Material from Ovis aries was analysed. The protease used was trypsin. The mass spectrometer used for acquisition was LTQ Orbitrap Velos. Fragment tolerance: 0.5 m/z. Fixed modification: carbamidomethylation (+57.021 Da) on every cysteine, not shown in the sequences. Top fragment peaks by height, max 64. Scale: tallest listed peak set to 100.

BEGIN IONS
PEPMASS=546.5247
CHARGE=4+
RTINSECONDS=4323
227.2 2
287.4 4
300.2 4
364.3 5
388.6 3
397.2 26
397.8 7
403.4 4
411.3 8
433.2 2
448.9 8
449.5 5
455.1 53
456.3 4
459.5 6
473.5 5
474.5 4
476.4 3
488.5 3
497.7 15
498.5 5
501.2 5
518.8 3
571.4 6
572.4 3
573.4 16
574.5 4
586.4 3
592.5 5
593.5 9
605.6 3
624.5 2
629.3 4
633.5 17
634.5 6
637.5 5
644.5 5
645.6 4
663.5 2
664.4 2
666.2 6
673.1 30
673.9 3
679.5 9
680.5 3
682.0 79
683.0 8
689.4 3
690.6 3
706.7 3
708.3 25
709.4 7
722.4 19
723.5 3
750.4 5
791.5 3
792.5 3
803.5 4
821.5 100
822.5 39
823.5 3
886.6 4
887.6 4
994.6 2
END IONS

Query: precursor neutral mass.
From (m/z − 1.00728) × 4 we get 2182.070 Da.

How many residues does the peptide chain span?
Length: 21 residues.

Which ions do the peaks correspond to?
{"y(2)": 227.2, "y(3)": 364.3, "y(5)": 592.5, "y(6)": 679.5, "y(7)^2": 397.2, "y(9)": 994.6, "y(9)^2": 497.7, "y(12)^2": 633.5, "y(13)^2": 682.0, "y(13)^3": 455.1, "b(6)": 593.5, "b(7)": 708.3, "b(8)": 821.5, "y(13)-18^2": 673.1, "b(8)-18": 803.5, "y(6) 13C": 680.5, "b(7) 13C": 709.4, "b(8) 13C": 822.5}

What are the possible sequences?
1) AVGHLDDLPGTLSDLSDLHAH | 99%